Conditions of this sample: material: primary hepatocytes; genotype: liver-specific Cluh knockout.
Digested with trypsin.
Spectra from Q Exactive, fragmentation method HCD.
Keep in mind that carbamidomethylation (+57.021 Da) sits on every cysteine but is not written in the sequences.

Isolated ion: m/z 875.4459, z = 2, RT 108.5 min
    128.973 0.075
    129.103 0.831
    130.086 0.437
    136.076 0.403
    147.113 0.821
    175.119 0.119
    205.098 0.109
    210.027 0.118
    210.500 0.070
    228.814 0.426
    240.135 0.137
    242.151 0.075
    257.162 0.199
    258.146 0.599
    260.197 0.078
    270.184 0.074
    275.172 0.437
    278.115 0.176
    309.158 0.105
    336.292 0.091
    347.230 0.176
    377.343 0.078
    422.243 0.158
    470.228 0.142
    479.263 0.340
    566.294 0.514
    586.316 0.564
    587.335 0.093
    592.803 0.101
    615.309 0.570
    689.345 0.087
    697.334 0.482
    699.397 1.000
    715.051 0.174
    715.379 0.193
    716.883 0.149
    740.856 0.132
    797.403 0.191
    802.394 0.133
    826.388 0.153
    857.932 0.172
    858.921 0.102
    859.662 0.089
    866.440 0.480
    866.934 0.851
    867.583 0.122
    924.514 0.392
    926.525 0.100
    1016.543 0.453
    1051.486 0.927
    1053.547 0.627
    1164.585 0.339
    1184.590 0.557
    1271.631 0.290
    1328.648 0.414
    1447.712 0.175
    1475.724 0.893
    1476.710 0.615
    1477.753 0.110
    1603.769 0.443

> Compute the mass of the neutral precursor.
Neutral mass = 2 × (m/z − 1.00728) = 1748.877 Da.

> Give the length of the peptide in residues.
15 amino acid residues.

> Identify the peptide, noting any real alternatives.
GVICRLPQEMSGFQK
Estimated confidence: 99%

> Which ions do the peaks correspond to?
699.397 -> b6, 1051.486 -> y9, 1475.724 -> b13, 866.934 -> precursor-NH3^2+, 129.103 -> a2, 147.113 -> y1, 1053.547 -> b9, 258.146 -> y2-NH3, 586.316 -> b5, 1184.590 -> b10, 566.294 -> y5, 697.334 -> y6, 866.440 -> precursor-H2O^2+, 1603.769 -> b14, 275.172 -> y2, 130.086 -> y1-NH3, 1328.648 -> b12, 924.514 -> b8, 479.263 -> y4, 1164.585 -> y10, 1271.631 -> b11, 257.162 -> y2-H2O, 797.403 -> y13^2+, 422.243 -> y3, 826.388 -> y7, 802.394 -> b14^2+, 740.856 -> y12^2+, 205.098 -> int(GF), 592.803 -> b10^2+, 270.184 -> b3

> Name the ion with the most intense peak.
The peak at m/z 699.397 is the ion b6, which here means the first 6 residues (GVICRL), charge 1+.

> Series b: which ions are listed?
b3, b5, b6, b8, b9, b10, b11, b12, b13 and b14.

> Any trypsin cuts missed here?
The sequence shows 1: after R5.